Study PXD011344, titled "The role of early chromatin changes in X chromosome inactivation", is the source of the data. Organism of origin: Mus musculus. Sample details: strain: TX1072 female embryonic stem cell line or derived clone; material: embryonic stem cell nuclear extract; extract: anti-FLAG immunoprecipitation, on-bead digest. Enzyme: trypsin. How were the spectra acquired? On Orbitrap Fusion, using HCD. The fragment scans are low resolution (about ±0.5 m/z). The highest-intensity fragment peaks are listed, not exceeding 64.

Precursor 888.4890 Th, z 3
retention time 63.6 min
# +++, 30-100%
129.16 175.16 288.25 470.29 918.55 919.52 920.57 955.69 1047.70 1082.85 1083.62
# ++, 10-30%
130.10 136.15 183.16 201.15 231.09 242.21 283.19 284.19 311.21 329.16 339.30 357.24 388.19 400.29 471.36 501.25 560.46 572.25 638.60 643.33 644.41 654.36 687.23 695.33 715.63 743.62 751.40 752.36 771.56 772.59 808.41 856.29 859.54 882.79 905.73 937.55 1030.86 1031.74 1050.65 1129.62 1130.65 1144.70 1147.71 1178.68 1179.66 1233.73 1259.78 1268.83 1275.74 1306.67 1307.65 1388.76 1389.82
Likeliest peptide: KTVFQPVHPIQPIQMPAFTTVQR, probability 99%
Modified residues: none
Calculated monoisotopic mass: 2662.4417 Da
Matched intensity: 26%
Protein's organism: Mus musculus
Precursor neutral mass: 2662.445 Da
Fragment ions: y1 at 175.16; b8 at 937.55; b11++ or b17+++ at 638.60; precursor-H2O+++ at 882.79; y9 at 1050.65; y18++ or b18++ at 1030.86; y10 at 1178.68; y12 at 1388.76; y12 isotope at 1389.82; y10 isotope at 1179.66; b13++ at 743.62; y6 at 751.40; b10-H2O at 1129.62; b10 at 1147.71; b11 at 1275.74; b12++ at 687.23; b3 at 329.16; b3-H2O at 311.21; y12++ at 695.33; b10-H2O isotope at 1130.65